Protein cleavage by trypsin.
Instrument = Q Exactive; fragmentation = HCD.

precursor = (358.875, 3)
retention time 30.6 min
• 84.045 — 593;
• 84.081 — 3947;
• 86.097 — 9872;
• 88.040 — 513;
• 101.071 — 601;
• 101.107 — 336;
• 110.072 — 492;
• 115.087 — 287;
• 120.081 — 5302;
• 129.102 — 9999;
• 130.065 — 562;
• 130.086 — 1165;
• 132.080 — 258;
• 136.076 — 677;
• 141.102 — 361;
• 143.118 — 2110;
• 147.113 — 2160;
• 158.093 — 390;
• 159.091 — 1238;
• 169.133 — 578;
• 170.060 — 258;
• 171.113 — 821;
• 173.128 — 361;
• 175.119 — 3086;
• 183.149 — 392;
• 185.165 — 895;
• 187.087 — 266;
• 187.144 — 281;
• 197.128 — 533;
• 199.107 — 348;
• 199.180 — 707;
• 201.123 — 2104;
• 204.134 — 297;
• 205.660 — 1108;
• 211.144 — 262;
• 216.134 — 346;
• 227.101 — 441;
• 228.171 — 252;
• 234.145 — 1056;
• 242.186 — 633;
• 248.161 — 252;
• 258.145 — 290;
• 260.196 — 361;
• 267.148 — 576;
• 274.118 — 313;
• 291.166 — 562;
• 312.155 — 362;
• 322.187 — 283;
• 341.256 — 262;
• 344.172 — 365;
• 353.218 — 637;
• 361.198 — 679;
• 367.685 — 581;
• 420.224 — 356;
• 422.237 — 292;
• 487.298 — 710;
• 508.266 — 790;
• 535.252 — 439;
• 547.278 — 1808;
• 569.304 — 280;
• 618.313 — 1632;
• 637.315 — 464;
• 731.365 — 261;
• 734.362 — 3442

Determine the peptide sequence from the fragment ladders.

Precursor neutral mass is 1073.603 Da (m/z 358.875, charge state 3+).

y ions: C-terminus first, starting mass water plus a proton (19.018):
y1 175.119: +156.101 = R
y2 322.187: +147.068 = F
y3 508.266: +186.079 = W
y4 637.315: +129.049 = E
y5 734.362: +97.047 = P
Last y ion to MH+: 340.25 = a gap (residues unknown)

Combined: <340.25>PEWFR. These steps give only the mass of each gap.

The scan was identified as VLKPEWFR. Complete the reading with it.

VLK accounts for the 340.25 gap (calc. 340.247).
Whole peptide: calculated 1073.602 Da, measured 1073.603.

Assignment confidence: almost certain
Ions assigned: 86.097: immonium L/I, 120.081: immonium F, 84.081: immonium K-NH3, 734.362: y(5), 175.119: y(1), 159.091: immonium W, 185.165: a(2), 508.266: y(3), 84.045: immonium E-H2O, 367.685: y(5)++, 637.315: y(4), 158.093: y(1)-NH3, 101.107: immonium K, 322.187: y(2), 211.144: b(4)-NH3++, 341.256: b(3)